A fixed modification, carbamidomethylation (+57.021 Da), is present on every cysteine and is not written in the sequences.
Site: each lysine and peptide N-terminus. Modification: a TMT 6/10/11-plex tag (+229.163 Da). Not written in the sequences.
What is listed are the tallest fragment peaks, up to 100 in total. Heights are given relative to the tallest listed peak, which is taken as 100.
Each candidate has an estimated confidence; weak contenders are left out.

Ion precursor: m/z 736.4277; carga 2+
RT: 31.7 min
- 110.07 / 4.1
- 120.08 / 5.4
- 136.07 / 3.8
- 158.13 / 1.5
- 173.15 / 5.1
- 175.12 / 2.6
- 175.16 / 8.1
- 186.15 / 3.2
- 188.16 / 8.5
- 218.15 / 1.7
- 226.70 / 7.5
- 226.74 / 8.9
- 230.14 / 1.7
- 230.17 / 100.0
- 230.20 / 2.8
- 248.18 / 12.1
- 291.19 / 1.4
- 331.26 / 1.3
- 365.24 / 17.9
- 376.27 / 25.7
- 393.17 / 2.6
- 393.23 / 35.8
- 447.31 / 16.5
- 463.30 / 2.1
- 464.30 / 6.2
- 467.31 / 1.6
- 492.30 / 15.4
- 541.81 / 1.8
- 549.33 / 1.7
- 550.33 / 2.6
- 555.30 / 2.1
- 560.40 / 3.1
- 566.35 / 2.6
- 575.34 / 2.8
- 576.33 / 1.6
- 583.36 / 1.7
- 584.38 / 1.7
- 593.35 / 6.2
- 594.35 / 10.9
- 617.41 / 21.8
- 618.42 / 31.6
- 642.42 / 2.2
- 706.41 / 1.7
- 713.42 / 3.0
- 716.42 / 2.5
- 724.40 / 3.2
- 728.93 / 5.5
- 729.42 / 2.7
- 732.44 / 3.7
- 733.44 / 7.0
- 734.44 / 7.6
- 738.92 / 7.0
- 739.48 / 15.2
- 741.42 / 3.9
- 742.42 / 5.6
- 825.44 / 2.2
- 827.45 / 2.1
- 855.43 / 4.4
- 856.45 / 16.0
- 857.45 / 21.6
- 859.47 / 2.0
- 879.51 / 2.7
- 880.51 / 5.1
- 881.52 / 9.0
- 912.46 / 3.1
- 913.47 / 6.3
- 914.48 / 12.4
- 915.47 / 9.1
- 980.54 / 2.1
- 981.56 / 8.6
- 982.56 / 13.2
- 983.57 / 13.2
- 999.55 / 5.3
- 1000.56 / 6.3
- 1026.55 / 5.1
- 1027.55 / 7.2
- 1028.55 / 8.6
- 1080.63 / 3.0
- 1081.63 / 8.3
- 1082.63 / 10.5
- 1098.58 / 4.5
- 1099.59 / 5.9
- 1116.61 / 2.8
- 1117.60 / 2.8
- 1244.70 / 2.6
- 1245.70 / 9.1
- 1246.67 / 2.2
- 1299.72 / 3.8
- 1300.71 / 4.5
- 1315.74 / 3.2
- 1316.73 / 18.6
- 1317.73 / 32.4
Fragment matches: 120.08 (F immonium); 136.07 (Y immonium); 230.17 (cleaved tag); 365.24 (a1); 376.27 (y1); 393.23 (b1); 447.31 (y2); 464.30 (a2); 492.30 (b2); 560.40 (y3); 575.34 (b3-H2O); 593.35 (b3); 617.41 (y4); 732.44 (y5); 827.45 (a5); 855.43 (b5); 879.51 (y6); 912.46 (b6)
Suggested sequence: YVTFDGLAK 99%
Modified residues: only the fixed ones; Chemical formula: C64[13C]8H112N12[15N]2O18; Monoisotopic mass: 1470.8488 Da; Mass error: -5.4 ppm; Matched intensity: 37%; Bond coverage: 8 of 8; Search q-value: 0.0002; Precursor neutral mass: 1470.841 Da; Residues the ladder does not order: none

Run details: Sample origin: Arabidopsis thaliana. Conditions of this sample: material: whole seedlings. The protein sample was treated with trypsin for digestion. Instrument used: Q Exactive. Fragmentation used: HCD.